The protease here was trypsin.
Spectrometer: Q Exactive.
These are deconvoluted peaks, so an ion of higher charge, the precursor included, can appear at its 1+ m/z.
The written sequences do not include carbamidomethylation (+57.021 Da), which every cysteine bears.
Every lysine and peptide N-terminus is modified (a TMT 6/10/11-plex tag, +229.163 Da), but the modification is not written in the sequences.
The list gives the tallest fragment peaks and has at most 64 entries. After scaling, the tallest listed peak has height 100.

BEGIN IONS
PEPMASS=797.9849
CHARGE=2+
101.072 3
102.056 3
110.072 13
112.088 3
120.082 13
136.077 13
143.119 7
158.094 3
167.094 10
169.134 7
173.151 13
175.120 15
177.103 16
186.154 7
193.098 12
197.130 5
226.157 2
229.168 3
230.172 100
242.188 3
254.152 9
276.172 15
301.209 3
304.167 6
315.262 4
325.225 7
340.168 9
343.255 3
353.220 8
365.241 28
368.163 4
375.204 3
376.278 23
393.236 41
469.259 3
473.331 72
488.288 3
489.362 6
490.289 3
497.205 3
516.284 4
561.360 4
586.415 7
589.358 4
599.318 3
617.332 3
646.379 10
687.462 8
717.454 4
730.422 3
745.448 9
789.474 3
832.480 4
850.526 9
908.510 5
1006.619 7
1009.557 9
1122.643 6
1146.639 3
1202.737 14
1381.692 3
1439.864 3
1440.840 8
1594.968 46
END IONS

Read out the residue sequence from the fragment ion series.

Precursor neutral mass is 1593.955 Da (m/z 797.9849, charge state 2+).

y ions read from the C-terminal end; the starting point is water plus a proton (19.018):
y1 376.278: +357.260 = K(+229.16)
y2 473.331: +97.053 = P
y3 586.415: +113.084 = L/I
y4 687.462: +101.047 = T
y5 850.526: +163.064 = Y
y? 1006.619: +156.093 = maybe R, or G + V; order not shown
y? 1202.737: +196.118 = maybe P + V; order not shown
Final y -> MH+: 392.23 = Y with the terminal +229.16

For the b series, read from the N-terminus and start from a proton (1.007):
b1 393.236: +392.229 = Y with the terminal +229.16
b2 490.289: +97.053 = P
b3 589.358: +99.069 = V
b4 646.379: +57.021 = G
b5 745.448: +99.069 = V
b6 908.510: +163.062 = Y
b7 1009.557: +101.047 = T
b8 1122.643: +113.086 = L/I
Difference between MH+ less water and the last b ion: 454.31 = maybe K(+229.16) + P; order not shown

Answer: the peptide is YPVGVYTLPK, with calculated mass 1593.954 Da. The mass differences alone cannot distinguish L from I.

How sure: confident, 99%
Annotation: 136.077 imm Y; 230.172 whole tag; 254.152 internal-PVG; 353.220 internal-PVGV; 365.241 a1; 376.278 y1; 393.236 b1; 473.331 y2; 490.289 b2; 516.284 internal-PVGVY; 561.360 a3; 586.415 y3; 589.358 b3; 617.332 internal-PVGVYT; 646.379 b4; 687.462 y4; 717.454 a5; 745.448 b5; 789.474 precursor-NH3++; 850.526 y5; 908.510 b6; 1006.619 y7; 1009.557 b7; 1122.643 b8; 1202.737 y9; 1594.968 precursor